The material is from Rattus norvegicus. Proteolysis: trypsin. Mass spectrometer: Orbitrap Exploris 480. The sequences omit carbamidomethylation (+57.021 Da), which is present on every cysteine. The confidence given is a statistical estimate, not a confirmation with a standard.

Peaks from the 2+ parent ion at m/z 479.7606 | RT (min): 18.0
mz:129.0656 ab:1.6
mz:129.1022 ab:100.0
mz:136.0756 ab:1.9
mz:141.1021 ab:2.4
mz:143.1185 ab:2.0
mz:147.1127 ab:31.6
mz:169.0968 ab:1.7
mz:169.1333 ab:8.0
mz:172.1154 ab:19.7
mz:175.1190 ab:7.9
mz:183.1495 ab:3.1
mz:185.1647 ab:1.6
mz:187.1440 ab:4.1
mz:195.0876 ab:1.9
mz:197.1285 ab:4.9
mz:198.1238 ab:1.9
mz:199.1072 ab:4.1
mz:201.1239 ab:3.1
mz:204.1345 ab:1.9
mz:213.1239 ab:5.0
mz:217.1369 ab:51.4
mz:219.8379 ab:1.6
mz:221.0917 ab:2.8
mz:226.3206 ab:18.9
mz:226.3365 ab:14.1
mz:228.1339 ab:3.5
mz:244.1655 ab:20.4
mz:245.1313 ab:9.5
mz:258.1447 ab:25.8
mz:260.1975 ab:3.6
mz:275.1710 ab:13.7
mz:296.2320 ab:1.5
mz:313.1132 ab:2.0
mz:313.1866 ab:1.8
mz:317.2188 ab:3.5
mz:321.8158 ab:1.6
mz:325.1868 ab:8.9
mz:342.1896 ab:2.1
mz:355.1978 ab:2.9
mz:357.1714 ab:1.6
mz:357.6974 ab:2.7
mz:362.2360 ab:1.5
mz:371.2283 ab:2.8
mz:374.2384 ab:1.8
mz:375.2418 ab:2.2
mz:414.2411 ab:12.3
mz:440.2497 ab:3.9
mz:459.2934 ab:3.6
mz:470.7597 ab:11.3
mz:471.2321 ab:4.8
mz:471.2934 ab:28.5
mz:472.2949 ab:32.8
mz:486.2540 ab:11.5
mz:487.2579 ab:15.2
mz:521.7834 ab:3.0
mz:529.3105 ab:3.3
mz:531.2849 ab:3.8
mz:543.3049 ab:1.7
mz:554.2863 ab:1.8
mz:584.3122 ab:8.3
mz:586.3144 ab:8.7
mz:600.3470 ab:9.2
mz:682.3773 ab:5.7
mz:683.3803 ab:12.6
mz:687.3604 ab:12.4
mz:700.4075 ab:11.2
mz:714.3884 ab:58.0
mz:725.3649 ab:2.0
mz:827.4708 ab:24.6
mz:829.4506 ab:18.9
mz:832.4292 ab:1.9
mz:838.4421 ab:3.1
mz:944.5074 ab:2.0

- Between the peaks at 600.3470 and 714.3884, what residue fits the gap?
  The gap equals 114.0414 and corresponds to asparagine (N), which has a residue mass of 114.0429.

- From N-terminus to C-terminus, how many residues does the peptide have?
  The peptide has 8 residues.

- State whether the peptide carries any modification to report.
  No, nothing to report.

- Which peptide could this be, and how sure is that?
  MLNAREPK
Assignment confidence: secure

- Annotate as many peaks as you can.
  129.1022 y1-H2O, 147.1127 y1, 217.1369 a2, 244.1655 y2, 245.1313 b2, 342.1896 int. NAR, 355.1978 y3-H2O, 357.6974 y6++, 414.2411 y7++, 470.7597 p-H2O++, 471.2321 int. NARE, 529.3105 y4, 586.3144 b5, 600.3470 y5, 714.3884 y6, 827.4708 y7

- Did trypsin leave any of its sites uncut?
  The missed-cleavage count is 1, with no cut after R5.